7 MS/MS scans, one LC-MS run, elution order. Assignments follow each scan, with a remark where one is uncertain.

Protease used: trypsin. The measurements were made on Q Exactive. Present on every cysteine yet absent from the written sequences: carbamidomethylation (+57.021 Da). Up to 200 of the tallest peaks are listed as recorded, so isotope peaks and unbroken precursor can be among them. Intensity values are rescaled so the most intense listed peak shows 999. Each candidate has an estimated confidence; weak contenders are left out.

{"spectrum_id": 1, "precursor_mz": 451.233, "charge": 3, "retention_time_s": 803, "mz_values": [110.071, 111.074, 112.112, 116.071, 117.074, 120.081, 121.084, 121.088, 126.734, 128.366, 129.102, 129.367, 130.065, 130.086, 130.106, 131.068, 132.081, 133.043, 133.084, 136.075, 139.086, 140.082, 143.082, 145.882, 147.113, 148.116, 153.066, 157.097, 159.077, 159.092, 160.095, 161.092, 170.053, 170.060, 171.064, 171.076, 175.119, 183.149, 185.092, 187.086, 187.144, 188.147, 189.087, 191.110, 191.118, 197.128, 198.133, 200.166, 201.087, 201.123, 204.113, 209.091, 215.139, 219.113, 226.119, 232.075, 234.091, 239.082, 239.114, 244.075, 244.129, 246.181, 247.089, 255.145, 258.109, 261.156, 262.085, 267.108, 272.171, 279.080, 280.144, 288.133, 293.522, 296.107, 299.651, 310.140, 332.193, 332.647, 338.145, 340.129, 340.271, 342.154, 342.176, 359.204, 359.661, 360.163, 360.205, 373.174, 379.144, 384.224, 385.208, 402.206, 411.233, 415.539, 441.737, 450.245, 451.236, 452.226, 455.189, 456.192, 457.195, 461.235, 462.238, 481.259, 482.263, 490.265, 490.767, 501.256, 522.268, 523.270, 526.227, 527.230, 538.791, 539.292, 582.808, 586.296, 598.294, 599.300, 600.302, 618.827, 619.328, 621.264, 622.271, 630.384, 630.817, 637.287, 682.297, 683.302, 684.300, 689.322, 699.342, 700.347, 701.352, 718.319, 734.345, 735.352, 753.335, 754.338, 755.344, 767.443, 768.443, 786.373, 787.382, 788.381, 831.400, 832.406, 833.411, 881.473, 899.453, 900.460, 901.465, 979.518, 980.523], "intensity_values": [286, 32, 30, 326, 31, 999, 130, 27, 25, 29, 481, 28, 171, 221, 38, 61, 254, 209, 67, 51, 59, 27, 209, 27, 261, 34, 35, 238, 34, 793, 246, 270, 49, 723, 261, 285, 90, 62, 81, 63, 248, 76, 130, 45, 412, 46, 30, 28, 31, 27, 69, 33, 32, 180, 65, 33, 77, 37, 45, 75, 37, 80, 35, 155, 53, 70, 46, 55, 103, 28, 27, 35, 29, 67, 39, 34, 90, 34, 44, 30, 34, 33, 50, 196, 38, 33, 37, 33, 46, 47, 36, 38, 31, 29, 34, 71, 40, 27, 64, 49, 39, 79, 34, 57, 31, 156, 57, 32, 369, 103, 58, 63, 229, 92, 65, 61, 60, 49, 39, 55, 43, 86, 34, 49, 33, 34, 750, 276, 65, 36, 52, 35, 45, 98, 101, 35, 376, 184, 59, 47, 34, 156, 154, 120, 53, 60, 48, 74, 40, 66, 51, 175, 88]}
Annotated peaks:
110.071  H immonium
111.074  H immonium 13C
129.102  y1-H2O+
130.086  y1-NH3+
147.113  y1+
148.116  y1+ 13C
161.092  a2+
171.076  b2-H2O+
189.087  b2+
246.181  y2+
258.109  b3-H2O+
373.174  b4+
384.224  y7++
441.737  y8++
451.236  prec+++
481.259  y9-H2O++
490.265  y9++
490.767  y9++ 13C
538.791  y10++
539.292  y10++ 13C
630.384  y6+
767.443  y7+
768.443  y7+ 13C
979.518  y9+
980.523  y9+ 13C
Suggested sequence: STSPPN(+0.98)HAEAIVK
Certainty: 98%
Elemental formula: C58H94N16O21

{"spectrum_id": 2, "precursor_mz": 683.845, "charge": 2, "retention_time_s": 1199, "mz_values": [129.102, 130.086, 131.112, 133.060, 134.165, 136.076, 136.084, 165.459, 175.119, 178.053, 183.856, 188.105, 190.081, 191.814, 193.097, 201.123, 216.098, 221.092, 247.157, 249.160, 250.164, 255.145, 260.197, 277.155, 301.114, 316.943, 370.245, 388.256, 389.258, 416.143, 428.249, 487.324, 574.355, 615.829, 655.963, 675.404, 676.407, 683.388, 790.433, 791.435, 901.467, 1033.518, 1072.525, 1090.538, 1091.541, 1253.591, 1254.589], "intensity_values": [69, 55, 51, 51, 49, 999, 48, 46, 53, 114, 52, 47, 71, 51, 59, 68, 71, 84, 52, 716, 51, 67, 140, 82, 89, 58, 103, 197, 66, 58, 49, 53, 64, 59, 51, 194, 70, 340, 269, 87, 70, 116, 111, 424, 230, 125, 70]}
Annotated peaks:
129.102  y1-H2O+
130.086  y1-NH3+
136.076  Y immonium
193.097  internal YG-CO
221.092  internal YG
249.160  a2+
250.164  a2+ 13C
260.197  y2+
277.155  b2+
301.114  internal GN(+0.98)Q
370.245  y3-H2O+
388.256  y3+
389.258  y3+ 13C
416.143  internal GN(+0.98)QD
428.249  internal SVQL
487.324  y4+
574.355  y5+
675.404  y6+
676.407  y6+ 13C
790.433  y7+
791.435  y7+ 13C
901.467  y8-NH3+
1033.518  y9+
1072.525  y10-H2O+
1090.538  y10+
1091.541  y10+ 13C
1253.591  y11+
1254.589  y11+ 13C
Suggested sequence: IYGN(+0.98)QDTSVQLK
Certainty: 95%
Also possible: IYGNQ(+0.98)DTSVQLK, probability 5%
Same sequence; the site is what is uncertain.
Elemental formula: C59H95N15O22

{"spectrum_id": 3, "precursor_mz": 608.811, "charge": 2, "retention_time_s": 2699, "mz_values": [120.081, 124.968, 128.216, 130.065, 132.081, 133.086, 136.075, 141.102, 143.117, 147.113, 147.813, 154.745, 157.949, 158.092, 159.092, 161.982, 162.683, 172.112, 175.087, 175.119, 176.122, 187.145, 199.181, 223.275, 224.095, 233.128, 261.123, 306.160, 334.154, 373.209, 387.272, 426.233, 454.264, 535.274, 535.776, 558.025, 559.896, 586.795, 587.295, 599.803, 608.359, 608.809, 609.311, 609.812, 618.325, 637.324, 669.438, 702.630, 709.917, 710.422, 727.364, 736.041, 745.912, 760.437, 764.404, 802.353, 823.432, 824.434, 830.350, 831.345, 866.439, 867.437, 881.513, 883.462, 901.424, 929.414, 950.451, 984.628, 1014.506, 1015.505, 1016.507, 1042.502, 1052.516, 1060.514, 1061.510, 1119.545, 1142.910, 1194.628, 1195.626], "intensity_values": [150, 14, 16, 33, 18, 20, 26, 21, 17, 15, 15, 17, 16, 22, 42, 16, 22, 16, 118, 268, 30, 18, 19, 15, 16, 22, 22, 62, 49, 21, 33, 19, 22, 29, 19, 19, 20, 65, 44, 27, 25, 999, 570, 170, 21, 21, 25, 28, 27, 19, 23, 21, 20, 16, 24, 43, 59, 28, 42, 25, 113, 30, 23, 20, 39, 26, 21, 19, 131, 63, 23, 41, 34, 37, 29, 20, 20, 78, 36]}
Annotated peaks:
120.081  F immonium
158.092  y1-NH3+
159.092  W immonium
175.119  y1+
176.122  y1+ 13C
306.160  a2+
334.154  b2+
387.272  y3+
535.274  y8++
535.776  y8++ 13C
599.803  prec-H2O++
608.809  prec++
609.311  prec++ 13C
609.812  prec++ 13C2
618.325  y5-NH3+
764.404  y6-H2O+
802.353  a6+
830.350  b6+
866.439  y7-NH3+
867.437  y7-NH3+ 13C
883.462  y7+
901.424  a7+
929.414  b7+
1014.506  a8+
1015.505  a8+ 13C
1016.507  a8+ 13C2
1042.502  b8+
1052.516  y8-NH3+
Suggested sequence: FWTFPEVLR + a sodium ion in place of a proton (+21.982 Da) (site open)
Certainty: 90%

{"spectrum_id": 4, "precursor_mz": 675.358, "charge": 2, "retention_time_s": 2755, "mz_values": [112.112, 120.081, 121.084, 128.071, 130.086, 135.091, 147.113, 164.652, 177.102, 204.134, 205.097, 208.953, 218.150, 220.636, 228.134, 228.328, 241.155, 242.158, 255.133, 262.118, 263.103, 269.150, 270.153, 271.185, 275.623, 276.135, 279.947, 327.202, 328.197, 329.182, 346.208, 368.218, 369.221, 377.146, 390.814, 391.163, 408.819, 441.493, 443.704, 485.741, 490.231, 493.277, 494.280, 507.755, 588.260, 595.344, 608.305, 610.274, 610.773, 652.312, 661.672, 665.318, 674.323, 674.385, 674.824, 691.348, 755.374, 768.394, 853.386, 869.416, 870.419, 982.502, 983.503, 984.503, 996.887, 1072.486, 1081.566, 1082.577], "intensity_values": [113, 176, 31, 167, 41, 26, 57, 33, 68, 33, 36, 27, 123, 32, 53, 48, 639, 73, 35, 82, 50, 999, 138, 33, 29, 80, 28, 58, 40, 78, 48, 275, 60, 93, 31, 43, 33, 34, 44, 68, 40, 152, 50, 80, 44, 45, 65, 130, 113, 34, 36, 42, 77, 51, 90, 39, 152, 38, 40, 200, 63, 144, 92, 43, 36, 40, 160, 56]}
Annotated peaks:
112.112  a1+
120.081  F immonium
121.084  F immonium 13C
130.086  y1-NH3+
147.113  y1+
218.150  y2+
228.134  internal LN
241.155  a2+
242.158  a2+ 13C
262.118  internal NF
263.103  internal FD
269.150  b2+
270.153  b2+ 13C
276.135  internal FQ
327.202  internal VLN
328.197  y3-H2O+
329.182  y3-NH3+
346.208  y3+
368.218  b3+
369.221  b3+ 13C
377.146  internal NFD
391.163  internal DFQ
490.231  internal LNFD
493.277  y4+
494.280  y4+ 13C
595.344  b5+
608.305  y5+
755.374  y6+
869.416  y7+
870.419  y7+ 13C
982.502  y8+
983.503  y8+ 13C
984.503  y8+ 13C2
1081.566  y9+
1082.577  y9+ 13C
Suggested sequence: (+26.02)-LEVLNFDFQAK
Certainty: 85%

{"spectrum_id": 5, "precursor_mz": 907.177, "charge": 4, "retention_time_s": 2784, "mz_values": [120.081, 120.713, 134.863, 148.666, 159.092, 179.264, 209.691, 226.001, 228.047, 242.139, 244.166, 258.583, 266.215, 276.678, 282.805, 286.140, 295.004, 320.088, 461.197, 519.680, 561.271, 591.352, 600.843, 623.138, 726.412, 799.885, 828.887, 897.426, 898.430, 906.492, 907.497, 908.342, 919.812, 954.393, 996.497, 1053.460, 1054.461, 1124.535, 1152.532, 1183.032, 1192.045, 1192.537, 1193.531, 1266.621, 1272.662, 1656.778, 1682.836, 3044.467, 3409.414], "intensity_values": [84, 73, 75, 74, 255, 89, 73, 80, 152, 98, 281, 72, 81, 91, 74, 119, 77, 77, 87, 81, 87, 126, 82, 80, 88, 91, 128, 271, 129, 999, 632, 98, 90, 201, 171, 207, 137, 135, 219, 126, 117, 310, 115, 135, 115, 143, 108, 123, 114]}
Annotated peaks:
120.081  F immonium
159.092  W immonium
244.166  y2+
828.887  y14++
897.426  y7+
898.430  y7+ 13C
954.393  b9+
996.497  y8+
1053.460  b10+
1054.461  b10+ 13C
1124.535  a11+
1152.532  b11+
1656.778  y14+
Suggested sequence: DGLWSASSQVVLPSSSAFQGPDDYLVCEVQHPK + a sodium ion in place of a proton (+21.982 Da) (site open)
Certainty: 40%

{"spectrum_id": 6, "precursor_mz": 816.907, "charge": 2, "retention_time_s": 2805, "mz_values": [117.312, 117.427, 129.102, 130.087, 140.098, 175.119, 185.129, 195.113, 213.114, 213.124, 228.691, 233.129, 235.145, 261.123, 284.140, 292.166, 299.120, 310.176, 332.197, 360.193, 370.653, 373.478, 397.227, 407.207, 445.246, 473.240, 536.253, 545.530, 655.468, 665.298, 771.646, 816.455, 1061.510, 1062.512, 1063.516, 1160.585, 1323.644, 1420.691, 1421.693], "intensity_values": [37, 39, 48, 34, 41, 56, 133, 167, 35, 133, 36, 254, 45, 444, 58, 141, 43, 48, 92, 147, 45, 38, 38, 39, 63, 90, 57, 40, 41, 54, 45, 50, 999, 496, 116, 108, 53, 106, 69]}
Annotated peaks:
175.119  y1+
185.129  a2+
195.113  b2-H2O+
213.124  b2+
233.129  internal PY-CO
261.123  internal PY
284.140  internal PW
292.166  b3-H2O+
310.176  b3+
360.193  internal PYV
397.227  internal PWI
407.207  y3+
445.246  a4+
473.240  b4+
536.253  y4+
665.298  y5+
1061.510  y8+
1062.512  y8+ 13C
1063.516  y8+ 13C2
1160.585  y9+
1323.644  y10+
1420.691  y11+
1421.693  y11+ 13C
Suggested sequence: (+26.02)-VSPYVPWIEETMR
Certainty: 90%

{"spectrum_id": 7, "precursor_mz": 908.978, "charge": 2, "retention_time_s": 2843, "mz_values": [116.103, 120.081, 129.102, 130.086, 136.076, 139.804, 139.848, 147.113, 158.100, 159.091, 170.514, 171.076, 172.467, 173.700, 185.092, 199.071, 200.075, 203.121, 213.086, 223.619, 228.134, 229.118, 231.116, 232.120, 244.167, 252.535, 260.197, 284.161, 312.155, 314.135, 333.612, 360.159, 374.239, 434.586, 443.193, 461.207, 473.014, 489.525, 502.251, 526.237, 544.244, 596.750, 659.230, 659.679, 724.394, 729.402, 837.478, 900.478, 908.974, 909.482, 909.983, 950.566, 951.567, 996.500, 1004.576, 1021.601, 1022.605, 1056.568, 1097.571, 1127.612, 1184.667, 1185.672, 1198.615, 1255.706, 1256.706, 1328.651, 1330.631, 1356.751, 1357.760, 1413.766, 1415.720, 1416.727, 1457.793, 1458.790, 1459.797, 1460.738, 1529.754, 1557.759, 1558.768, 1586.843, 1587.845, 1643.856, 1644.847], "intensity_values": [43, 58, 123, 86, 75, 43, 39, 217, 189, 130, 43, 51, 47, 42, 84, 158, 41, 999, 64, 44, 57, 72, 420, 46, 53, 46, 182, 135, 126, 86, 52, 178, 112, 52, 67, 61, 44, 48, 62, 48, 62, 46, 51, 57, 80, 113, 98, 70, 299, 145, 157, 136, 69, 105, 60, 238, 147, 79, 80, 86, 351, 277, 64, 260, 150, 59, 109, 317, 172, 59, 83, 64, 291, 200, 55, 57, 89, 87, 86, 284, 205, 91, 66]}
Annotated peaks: -
Suggested sequence: unassigned